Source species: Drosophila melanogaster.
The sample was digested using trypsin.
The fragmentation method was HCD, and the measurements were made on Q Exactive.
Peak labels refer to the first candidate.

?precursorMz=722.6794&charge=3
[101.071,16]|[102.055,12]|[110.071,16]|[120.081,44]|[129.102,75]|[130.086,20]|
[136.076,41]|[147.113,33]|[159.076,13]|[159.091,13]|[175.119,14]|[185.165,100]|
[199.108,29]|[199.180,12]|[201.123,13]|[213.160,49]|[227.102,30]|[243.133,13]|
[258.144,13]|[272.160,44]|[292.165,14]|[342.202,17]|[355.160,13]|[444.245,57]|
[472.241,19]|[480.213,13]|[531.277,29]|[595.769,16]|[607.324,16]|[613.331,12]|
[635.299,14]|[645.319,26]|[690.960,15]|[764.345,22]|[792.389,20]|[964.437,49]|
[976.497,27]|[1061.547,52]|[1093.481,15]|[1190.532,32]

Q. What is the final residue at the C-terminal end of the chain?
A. Lysine (K).

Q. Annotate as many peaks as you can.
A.
147.113 → y1 +K
444.245 → y4 +PAE
531.277 → y5 +S
645.319 → y6 +N
792.389 → y7 +F
964.437 → y9 +GD
1093.481 → y10 +E
1190.532 → y11 +P
595.769 → y11^2+
213.160 → b2 +VL
342.202 → b3 +E
976.497 → b8
129.102 → y1-18
130.086 → y1-17
258.144 → y2-18
185.165 → a2
199.108 → int. PE-28
227.102 → int. PE
243.133 → int. LE
292.165 → int. YK
472.241 → int. KDLD
102.055 → immonium E
120.081 → immonium F
136.076 → immonium Y

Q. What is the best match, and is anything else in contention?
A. {"VLEYKDLDPEGDFNSPAEK": "99%"}

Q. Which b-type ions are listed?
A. b2, b3 and b8.

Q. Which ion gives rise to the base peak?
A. m/z 185.165 = a2; the first 2 residues (VL), charge 1+, minus CO.

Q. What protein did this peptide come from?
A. Uncharacterized protein, isoform C (CG10441, X2JAE9), residues 925 to 943 (not unique: other genes encoding it, 1).